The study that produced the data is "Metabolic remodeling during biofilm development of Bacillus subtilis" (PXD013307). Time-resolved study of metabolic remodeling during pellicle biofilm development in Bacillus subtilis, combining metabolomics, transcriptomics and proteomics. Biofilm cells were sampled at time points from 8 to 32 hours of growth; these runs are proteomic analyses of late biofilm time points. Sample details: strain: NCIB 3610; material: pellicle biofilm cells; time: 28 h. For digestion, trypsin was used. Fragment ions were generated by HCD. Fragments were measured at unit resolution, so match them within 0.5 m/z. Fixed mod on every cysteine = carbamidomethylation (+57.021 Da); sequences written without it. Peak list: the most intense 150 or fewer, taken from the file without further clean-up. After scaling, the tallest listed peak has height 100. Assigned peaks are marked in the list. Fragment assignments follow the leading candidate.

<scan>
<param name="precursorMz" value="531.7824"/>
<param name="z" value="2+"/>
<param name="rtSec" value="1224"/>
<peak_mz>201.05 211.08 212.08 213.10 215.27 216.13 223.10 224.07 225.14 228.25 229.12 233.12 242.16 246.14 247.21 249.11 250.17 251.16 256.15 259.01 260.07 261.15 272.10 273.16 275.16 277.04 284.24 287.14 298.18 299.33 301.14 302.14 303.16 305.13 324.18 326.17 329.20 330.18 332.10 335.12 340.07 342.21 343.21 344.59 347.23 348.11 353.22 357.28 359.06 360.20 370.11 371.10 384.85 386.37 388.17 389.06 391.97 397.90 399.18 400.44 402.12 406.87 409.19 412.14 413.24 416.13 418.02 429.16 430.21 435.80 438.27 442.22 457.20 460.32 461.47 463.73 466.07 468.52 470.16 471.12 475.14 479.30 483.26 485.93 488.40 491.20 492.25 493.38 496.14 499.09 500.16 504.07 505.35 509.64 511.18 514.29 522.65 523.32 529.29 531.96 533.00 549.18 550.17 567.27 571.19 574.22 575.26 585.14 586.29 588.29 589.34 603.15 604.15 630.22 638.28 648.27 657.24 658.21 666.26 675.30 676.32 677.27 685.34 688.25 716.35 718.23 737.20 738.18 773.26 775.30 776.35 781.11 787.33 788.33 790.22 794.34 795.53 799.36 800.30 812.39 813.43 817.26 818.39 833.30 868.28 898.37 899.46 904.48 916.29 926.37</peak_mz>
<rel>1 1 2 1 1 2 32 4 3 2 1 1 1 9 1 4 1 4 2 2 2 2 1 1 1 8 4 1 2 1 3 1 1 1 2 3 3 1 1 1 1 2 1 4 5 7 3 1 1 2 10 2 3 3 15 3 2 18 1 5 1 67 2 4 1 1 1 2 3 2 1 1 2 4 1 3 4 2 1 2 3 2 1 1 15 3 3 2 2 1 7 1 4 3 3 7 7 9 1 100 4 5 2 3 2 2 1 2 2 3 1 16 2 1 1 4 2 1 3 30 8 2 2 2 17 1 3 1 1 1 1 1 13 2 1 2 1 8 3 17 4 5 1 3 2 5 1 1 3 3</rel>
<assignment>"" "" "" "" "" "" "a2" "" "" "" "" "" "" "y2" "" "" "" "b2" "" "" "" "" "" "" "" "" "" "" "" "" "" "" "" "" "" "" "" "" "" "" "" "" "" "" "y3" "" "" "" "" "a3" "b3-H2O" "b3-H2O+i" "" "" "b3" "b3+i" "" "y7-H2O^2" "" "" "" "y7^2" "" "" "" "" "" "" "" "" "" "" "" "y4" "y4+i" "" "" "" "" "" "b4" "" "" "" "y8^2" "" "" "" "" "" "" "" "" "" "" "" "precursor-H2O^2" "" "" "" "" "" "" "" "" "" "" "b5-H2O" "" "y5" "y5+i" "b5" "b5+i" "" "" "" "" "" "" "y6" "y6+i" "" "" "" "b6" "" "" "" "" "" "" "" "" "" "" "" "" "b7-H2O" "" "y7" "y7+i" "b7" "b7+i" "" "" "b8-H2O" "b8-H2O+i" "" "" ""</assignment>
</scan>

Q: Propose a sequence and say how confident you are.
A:
1) SYHSQLTVK | 99%

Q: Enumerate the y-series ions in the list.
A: y2, y3, y4, y5, y6, y7 and y8.

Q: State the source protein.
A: Uncharacterized ABC transporter ATP-binding protein YurJ (yurJ, O32151), residues 12 to 20.

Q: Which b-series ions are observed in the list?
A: b2, b3, b4, b5, b6 and b7.

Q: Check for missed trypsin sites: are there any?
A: None.